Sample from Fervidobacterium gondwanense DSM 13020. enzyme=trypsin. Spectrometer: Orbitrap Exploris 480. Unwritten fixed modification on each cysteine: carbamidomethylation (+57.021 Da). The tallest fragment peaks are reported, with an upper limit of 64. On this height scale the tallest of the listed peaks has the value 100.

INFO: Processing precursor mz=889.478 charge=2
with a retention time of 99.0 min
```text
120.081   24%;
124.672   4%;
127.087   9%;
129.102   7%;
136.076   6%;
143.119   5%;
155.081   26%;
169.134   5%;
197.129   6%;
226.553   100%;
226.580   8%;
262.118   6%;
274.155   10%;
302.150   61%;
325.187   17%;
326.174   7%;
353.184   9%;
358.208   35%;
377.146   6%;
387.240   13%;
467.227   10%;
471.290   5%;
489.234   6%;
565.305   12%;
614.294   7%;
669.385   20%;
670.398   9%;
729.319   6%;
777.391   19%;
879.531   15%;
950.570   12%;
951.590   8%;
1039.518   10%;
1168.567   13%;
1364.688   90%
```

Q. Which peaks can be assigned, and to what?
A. F immonium at 120.081 | y1-H2O at 129.102 | a2 at 155.081 | a4 at 325.187 | b4 at 353.184 | y4 at 358.208 | NFD internal at 377.146 | b5 at 467.227 | y5 at 471.290 | b6 at 614.294 | y7 at 669.385 | b7 at 729.319 | y9 at 879.531 | y10 at 950.570

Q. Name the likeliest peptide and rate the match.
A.
#1 (-17.03)-QAGINFDVAPIPTLPGGK | almost certain, 99%